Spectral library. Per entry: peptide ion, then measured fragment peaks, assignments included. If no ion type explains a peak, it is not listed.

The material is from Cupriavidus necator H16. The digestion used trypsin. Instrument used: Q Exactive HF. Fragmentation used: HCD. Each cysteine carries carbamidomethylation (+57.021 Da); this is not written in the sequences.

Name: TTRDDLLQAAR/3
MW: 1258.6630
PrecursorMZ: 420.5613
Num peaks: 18
101.071 16 immonium Q
158.093 9 y1-NH3
175.119 36 y1
229.130 6 y2-NH3
242.150 5 internal LQ
246.156 17 y2
295.133 6 b5++
317.193 54 y3
399.210 8 b7-H2O++
427.241 8 y4-H2O
428.224 26 y4-NH3
445.252 100 y4
558.336 15 y5
589.258 73 b5
674.347 6 a6
702.342 98 b6
787.433 8 a7
815.426 17 b7
ID confidence: 99%